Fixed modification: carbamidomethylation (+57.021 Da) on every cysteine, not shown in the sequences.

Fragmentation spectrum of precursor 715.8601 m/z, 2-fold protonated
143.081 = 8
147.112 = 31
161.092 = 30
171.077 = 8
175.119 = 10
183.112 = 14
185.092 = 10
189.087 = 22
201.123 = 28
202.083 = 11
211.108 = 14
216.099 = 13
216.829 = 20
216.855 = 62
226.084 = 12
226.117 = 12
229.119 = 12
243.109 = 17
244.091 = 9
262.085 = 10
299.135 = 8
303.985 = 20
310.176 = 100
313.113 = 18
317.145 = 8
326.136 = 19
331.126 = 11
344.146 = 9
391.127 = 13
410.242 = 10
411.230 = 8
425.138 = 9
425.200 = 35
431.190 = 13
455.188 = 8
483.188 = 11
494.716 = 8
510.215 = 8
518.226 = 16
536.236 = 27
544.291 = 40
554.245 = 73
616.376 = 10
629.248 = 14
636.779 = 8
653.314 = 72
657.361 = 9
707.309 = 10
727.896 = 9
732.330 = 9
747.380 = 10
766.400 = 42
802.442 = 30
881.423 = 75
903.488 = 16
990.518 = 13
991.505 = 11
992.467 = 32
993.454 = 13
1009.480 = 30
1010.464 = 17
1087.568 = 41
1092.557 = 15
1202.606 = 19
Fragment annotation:
ion	m/z
y1+	175.119
y5+	616.376
y7+	802.442
y8+	903.488
y9+	990.518
y10+	1087.568
y10++	544.291
y11+	1202.606
b2+	229.119
b3+	344.146
b2-H2O+	211.108
b3-H2O+	326.136
b5-H2O+	510.215
a2+	201.123
ID: EVDPSTGELQSLR
How sure: 99%
Modified residues: none
Mass error: +0.5 ppm
Matched intensity: 20%
Bonds covered: 7 of 12
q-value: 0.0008
From protein: Protein ref(2)P (sqstm1, F1Q5Z8)
Position in protein: 349-361
Taxon: Danio rerio
Precursor neutral mass: 1429.706 Da
Apparently also in the isolation window: TSQNSELNNM(ox)QDLVEDYK (3+, m/z 715.32): y1+ 147.112, b2+ 189.087, y2+ 310.176, b3+ 317.145, y3+ 425.200, b4+ 431.190, y4+ 554.245, y5+ 653.314, y6+ 766.400, y7+ 881.423, y8+ 1009.480

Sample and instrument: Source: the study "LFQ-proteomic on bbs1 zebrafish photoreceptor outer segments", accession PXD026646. The specimen is from Danio rerio. Conditions of this sample: material: photoreceptor outer segments (retina); genotype: bbs1 knockout; time: adult, 5 months; extract: sucrose gradient enriched outer segments. Digested with trypsin. Instrument: Q Exactive HF (fragmentation by HCD).